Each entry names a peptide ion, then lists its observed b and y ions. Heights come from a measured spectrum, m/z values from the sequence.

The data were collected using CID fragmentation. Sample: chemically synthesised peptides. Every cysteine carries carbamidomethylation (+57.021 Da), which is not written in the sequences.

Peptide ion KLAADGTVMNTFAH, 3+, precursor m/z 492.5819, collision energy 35
156.077/8.2 y1,227.114/4.7 y2,242.186/2.4 b2,295.140/11.8 y5++,313.223/2.4 b3,
329.182/9.4 b7++,360.660/49.4 y6++,374.182/24.7 y3,378.716/30.6 b8++,384.261/5.9 b4,
410.195/28.2 y7++,444.236/78.8 b9++,460.718/8.2 y8++,475.230/44.7 y4,499.287/4.7 b5,
501.258/11.8 b10++,546.743/3.5 y10++,551.782/23.5 b11++,556.309/4.7 b6,582.261/2.4 y11++,
589.273/98.8 y5,617.780/4.7 y12++,625.316/8.2 b12++,657.357/55.3 b7,660.834/5.9 b13++,
674.322/5.9 y13++,720.313/85.9 y6,756.425/100.0 b8,819.382/4.7 y7,887.466/11.8 b9,
1001.508/2.4 b10

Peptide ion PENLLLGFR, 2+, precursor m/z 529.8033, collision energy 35
175.119/7.0 y1,227.103/27.0 b2,303.192/2.0 y5++,322.187/8.0 y2,341.146/31.0 b3,
359.734/3.0 y6++,379.209/70.0 y3,416.756/4.0 y7++,454.230/31.0 b4,481.277/4.0 y8++,
492.293/80.0 y4,567.314/26.0 b5,605.377/76.0 y5,680.398/30.0 b6,718.461/25.0 y6,
737.419/6.0 b7,832.504/100.0 y7,884.488/5.0 b8,961.547/17.0 y8

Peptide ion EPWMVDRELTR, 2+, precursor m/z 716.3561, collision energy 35
337.701/6.0 y5++,389.251/4.0 y3,395.214/8.0 y6++,510.269/1.0 y8++,518.293/3.0 y4,
603.308/21.0 y9++,629.300/2.0 b10++,643.291/4.0 b5,651.835/100.0 y10++,674.394/17.0 y5,
758.318/3.0 b6,914.419/2.0 b7,1043.462/3.0 b8,1156.546/1.0 b9,1257.593/4.0 b10,
1302.662/2.0 y10

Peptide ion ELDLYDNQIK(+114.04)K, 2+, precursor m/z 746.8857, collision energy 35
243.134/3.0 b2,358.161/19.0 b3,372.722/4.0 y5++,389.251/52.0 y2,430.235/2.0 y6++,
471.245/10.0 b4,502.335/20.0 y3,511.767/21.0 y7++,568.309/32.0 y8++,625.822/62.0 y9++,
630.393/18.0 y4,634.308/24.0 b5,673.833/3.0 b10++,682.364/10.0 y10++,859.463/100.0 y6,
863.378/2.0 b7,991.437/9.0 b8,1022.527/100.0 y7,1104.521/15.0 b9,1135.611/26.0 y8,
1250.638/15.0 y9,1346.659/22.0 b10

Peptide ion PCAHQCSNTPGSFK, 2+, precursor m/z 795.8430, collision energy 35
258.091/5.6 b2,294.181/7.8 y2,329.128/10.0 b3,381.213/4.4 y3,438.235/14.4 y4,
466.187/17.8 b4,499.224/1.1 y9++,528.703/3.3 b9++,535.287/100.0 y5,563.253/1.1 y10++,
577.229/6.7 b10++,594.245/27.8 b5,605.740/2.2 b11++,631.783/21.1 y11++,636.335/17.8 y6,
649.256/6.7 b12++,667.301/25.6 y12++,722.790/11.1 b13++,747.317/35.5 y13++,750.378/25.6 y7,
754.276/14.4 b6,837.410/23.3 y8,841.308/5.6 b7,955.351/21.1 b8,997.441/57.8 y9,
1056.399/76.7 b9,1125.499/38.9 y10,1153.451/3.3 b10,1210.473/6.7 b11,1262.558/24.4 y11,
1297.505/11.1 b12,1333.595/20.0 y12,1444.573/5.6 b13